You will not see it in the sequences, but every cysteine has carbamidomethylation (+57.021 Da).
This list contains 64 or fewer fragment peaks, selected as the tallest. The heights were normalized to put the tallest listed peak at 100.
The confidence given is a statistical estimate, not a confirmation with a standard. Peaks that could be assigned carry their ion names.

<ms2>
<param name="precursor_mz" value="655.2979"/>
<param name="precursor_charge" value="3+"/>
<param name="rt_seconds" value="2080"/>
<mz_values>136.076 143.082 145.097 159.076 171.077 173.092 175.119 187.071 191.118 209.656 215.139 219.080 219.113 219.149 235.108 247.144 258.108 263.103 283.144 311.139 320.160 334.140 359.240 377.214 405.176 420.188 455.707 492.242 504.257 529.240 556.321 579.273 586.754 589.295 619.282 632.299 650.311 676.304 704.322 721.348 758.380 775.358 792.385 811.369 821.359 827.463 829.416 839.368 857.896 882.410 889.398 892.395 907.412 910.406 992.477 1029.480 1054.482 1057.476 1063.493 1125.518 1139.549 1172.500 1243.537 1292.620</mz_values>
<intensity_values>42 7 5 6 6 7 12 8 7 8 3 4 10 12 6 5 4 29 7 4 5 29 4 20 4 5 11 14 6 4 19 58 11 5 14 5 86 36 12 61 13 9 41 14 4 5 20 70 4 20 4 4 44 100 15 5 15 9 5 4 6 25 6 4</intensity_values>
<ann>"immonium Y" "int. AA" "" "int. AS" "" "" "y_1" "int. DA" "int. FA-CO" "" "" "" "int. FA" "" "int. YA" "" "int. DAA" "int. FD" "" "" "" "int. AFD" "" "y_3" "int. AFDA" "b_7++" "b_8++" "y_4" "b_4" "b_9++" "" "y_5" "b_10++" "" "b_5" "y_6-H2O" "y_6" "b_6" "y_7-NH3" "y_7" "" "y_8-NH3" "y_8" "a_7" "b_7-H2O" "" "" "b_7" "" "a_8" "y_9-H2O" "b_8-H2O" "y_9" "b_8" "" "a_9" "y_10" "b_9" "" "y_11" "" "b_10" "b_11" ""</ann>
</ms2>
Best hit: RFAEDGYAFDAAASDTTR
Conf.: high
Formula: C84H122N24O31; Monoisotopic mass: 1962.8708 Da; Share of listed intensity explained: 84%; Measured neutral mass: 1962.872 Da

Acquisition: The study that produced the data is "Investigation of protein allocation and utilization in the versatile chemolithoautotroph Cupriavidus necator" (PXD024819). The analysed material came from Cupriavidus necator H16. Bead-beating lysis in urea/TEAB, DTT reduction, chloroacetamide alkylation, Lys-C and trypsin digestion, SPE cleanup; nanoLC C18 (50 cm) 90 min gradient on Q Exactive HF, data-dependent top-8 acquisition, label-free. The sample: strain: H16 (DSM 428); genome: GCA_000009285.2; material: whole cells; setting: chemostat steady state; medium: minimal medium, ammonium limitation (fructose carbon source); dilution rate: 0.25 per hour. Enzymatic digestion was performed using trypsin. The mass spectrometer used was Q Exactive HF, with HCD as the fragmentation method.